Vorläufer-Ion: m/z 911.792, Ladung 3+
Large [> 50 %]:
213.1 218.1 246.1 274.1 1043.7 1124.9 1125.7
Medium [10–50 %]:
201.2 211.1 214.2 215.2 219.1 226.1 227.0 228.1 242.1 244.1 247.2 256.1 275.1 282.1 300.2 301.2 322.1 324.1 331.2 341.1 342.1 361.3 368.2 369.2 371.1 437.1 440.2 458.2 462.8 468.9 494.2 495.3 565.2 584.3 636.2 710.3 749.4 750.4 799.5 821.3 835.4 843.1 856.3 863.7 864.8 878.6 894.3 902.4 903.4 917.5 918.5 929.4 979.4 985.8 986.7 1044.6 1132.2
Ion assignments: 213.1 b2, 1124.9 y20^2+, 218.1 y2, 300.2 b3, 331.2 y3, 985.8 y18^2+, 494.2 y4, 282.1 b3-18, 749.4 y7 or b13-18^2+, 636.2 y6, 565.2 y5, 710.3 y13^2+
Candidates, best first: {"VISWYDNESGYSNRVVDLAAYIAK": 0.99}
Calculated mass: 2732.3446 Da; Explained intensity: 26%; Bonds covered: 10 of 23; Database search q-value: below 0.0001; Source protein: Glyceraldehyde-3-phosphate dehydrogenase 1 (gapA, P09124); Position in protein: 309-332; Organism: Bacillus subtilis; Measured neutral mass: 2732.354 Da; Residues whose order the peaks leave open: V1-I2, Y5-D6, N7-Y11, S12-L18, A23-K24

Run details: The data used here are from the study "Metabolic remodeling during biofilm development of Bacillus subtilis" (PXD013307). This sample is of Bacillus subtilis subsp. subtilis NCIB 3610 = ATCC 6051 = DSM 10 origin. Recorded for this sample: strain: NCIB 3610; material: pellicle biofilm cells; time: 28 h. Cleavage enzyme: trypsin. Fragmentation used: HCD. Low-resolution MS/MS; allow 0.5 m/z on fragment masses.